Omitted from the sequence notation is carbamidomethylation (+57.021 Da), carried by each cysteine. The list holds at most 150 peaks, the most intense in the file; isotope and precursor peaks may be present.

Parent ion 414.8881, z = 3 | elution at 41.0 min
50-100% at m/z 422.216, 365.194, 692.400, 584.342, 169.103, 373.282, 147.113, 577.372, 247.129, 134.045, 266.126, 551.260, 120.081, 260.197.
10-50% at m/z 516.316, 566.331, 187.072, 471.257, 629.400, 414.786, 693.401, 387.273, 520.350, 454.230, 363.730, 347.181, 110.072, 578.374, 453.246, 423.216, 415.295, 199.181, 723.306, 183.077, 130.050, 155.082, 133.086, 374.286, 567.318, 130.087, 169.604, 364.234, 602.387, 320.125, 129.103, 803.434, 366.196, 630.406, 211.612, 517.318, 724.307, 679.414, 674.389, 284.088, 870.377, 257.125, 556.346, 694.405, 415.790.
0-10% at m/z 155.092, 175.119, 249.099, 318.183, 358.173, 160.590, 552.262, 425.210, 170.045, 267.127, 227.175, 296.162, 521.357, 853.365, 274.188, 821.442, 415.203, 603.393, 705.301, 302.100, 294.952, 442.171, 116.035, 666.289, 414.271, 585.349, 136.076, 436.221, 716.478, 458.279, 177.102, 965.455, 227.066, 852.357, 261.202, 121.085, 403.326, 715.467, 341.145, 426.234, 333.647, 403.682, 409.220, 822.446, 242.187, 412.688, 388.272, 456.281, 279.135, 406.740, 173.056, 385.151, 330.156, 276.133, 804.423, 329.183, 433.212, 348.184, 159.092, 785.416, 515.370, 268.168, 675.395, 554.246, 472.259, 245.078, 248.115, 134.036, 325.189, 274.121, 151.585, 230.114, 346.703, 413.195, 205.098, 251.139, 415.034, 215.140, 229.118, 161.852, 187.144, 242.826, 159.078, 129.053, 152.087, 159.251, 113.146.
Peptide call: HQVGEDGFLLK, probability 99%
Formula: C56H87N15O17 | Calculated monoisotopic mass: 1241.6404 Da | Bond coverage: 9 of 10 | Measured neutral mass: 1241.642 Da
Assignments: b4 422.216 | b3 365.194 | y6 692.400 | y3 373.282 | y1 147.113 | y5 577.372 | b2 266.126 | b5 551.260 | Imm-F 120.081 | y2 260.197 | int(GE) 187.072 | y6 M+1 693.401 | y4 520.350 | b3-H2O 347.181 | Imm-H 110.072 | y5 M+1 578.374 | b4 M+1 423.216 | int(LL-CO) 199.181 | b7 723.306 | y3 M+1 374.286 | y1-NH3 130.087 | int(DGF) 320.125 | y1-H2O 129.103 | y7-H2O 803.434 | b3 M+1 366.196 | b4²⁺ 211.612 | b7 M+1 724.307 | y6-H2O 674.389 | int(GED-H2O) 284.088 | b8 870.377 | y6 M+2 694.405 | b2-NH3 249.099 | int(GFL) 318.183 | b5 M+1 552.262 | b2 M+1 267.127 | int(LL) 227.175 | y4 M+1 521.357 | y7 821.442 | b7-H2O 705.301 | int(GED) 302.100 | b6 666.289 | int(GF-CO) 177.102 | b9-H2O 965.455 | int(ED-H2O) 227.066 | y2 M+1 261.202 | Imm-F M+1 121.085 | b6²⁺ 333.647 | y7 M+1 822.446 | y2-H2O 242.187 | int(DG) 173.056 | b5²⁺ 276.133 | y7-NH3 804.423 | int(DGFL) 433.212 | b3-H2O M+1 348.184 | y6-H2O M+1 675.395 | int(ED) 245.078 | b2-H2O 248.115 | y6²⁺ 346.703 | int(GF) 205.098 | y3²⁺ 187.144 | int(GE-CO) 159.078

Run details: This sample is of Homo sapiens origin. Precursor fragmentation: HCD.